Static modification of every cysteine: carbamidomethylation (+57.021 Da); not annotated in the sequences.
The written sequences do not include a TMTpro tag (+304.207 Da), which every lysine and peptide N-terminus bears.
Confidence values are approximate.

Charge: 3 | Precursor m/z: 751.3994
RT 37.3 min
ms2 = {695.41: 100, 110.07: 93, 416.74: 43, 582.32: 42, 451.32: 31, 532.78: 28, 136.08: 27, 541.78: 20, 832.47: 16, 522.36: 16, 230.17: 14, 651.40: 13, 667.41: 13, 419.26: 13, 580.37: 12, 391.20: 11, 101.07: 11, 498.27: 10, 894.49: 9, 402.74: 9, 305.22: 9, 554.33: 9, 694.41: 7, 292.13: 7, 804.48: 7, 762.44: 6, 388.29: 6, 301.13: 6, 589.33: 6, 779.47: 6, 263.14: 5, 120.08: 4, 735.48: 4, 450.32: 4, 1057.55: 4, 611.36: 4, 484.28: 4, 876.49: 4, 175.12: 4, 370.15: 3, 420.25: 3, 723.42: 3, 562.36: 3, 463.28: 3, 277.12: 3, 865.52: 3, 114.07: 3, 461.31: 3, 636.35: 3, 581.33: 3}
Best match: NYLHYSLYDQAEK
How sure: 99%
Modifications: only the fixed ones
Matched intensity: 80%
Cleavages seen: 12 of 12
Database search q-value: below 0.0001
Protein match: 26S proteasome non-ATPase regulatory subunit 3 (Psmd3, P14685)
Position in protein: 253-265
Taxon: Mus musculus
Measured neutral mass: 2251.176 Da
Order not fixed by the main ion series: none
Matched peaks: 695.41 -> b3; 110.07 -> Imm-H; 416.74 -> b4²⁺; 582.32 -> b2; 451.32 -> y1; 532.78 -> b6-H2O²⁺; 136.08 -> Imm-Y; 541.78 -> b6²⁺; 832.47 -> b4; 651.40 -> y3; 667.41 -> a3; 419.26 -> b1; 580.37 -> y2; 101.07 -> Imm-Q; 498.27 -> b5²⁺; 894.49 -> y5; 305.22 -> cleaved tag; 554.33 -> a2; 804.48 -> a4; 762.44 -> y4-NH3; 301.13 -> internal HY; 589.33 -> b7-H2O²⁺; 779.47 -> y4; 1057.55 -> y6

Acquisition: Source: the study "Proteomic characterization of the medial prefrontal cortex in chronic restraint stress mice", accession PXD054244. Sample from Mus musculus. Sample details: material: medial prefrontal cortex. Cleaved with trypsin. For these measurements the instrument was Orbitrap Fusion Lumos.